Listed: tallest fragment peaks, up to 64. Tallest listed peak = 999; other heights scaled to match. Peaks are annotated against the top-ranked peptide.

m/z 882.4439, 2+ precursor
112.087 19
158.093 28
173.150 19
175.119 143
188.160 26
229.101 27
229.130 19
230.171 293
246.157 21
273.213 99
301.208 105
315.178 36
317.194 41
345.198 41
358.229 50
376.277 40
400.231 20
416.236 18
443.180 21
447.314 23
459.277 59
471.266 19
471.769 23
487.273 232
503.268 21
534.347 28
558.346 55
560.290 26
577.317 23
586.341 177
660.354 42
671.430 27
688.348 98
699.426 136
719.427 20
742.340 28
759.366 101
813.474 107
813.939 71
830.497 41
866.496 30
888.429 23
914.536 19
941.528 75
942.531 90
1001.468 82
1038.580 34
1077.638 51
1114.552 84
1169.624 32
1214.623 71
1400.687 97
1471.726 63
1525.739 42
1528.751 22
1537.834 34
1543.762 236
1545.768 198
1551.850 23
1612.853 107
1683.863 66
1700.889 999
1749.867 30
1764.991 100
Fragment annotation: 112.09 is imm R-NH3; 158.09 is y1-NH3; 175.12 is y1; 229.13 is y2-NH3; 230.17 is tag ion; 246.16 is y2; 273.21 is a1; 301.21 is b1; 317.19 is y3; 358.23 is b2; 459.28 is a3; 487.27 is b3; 558.35 is a4; 586.34 is b4; 671.43 is a5; 699.43 is b5; 759.37 is y7-CH4SO; 813.47 is b6; 941.53 is b7; 942.53 is b7 M+1; 1001.47 is y9-CH4SO; 1038.58 is b8; 1114.55 is y10-CH4SO; 1169.62 is b9
Putative peptide: [TMT6plex]-AGEVINQPMM[Oxidation]MAAR - 0.50; alternatively [TMT6plex]-AGEVINQPMMM[Oxidation]AAR - 0.40; alternatively [TMT6plex]-AGEVINQPM[Oxidation]MMAAR - 0.05
These differ only in where the modification sits.
Protein match: Vinculin (VCL, P18206); Measured neutral mass: 1762.873 Da

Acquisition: Source organism: Homo sapiens. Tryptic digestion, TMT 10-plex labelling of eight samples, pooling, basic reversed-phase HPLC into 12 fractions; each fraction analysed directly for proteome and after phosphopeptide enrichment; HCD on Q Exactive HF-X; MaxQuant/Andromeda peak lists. Sample details: strain: iPSC line with NKX2-1 GFP and SFTPC tdTomato reporters; material: iPSC-derived alveolar epithelial type 2 cells; genotype: doxycycline-inducible KRAS G12D in AAVS1; extract: whole proteome; tmt mix: doxycycline vs vehicle. enzyme=trypsin. The instrument was Q Exactive HF-X. These are deconvoluted peaks, so an ion of higher charge, the precursor included, can appear at its 1+ m/z.